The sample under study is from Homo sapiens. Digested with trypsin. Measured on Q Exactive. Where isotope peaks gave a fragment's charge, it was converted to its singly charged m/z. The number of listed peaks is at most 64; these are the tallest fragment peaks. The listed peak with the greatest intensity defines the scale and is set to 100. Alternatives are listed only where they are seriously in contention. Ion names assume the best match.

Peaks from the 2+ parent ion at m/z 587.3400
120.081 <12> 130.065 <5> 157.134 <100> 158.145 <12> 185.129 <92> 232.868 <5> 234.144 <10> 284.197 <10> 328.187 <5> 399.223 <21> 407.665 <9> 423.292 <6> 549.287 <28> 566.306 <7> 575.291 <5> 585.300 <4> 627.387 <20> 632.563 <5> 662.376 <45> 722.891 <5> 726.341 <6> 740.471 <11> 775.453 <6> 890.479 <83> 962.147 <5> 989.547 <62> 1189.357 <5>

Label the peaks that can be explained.
234.144 -> y(2) +SK, 549.287 -> y(5) +SEV, 662.376 -> y(6) +L, 775.453 -> y(7) +I, 890.479 -> y(8) +D, 989.547 -> y(9) +V, 185.129 -> b(2) +AL, 284.197 -> b(3) +V, 399.223 -> b(4) +D, 157.134 -> a(2), 328.187 -> internal-LVD

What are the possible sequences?
ALVDILSEVSK (99%)

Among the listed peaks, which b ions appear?
b2, b3 and b4.

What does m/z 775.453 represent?
Identity of m/z 775.453: y(7) - the last 7 residues (ILSEVSK), charge 1+.

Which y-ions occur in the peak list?
y2, y5, y6, y7, y8 and y9.

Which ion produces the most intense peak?
Peak at m/z 157.134, assigned a(2): the first 2 residues (AL), charge 1+, minus CO.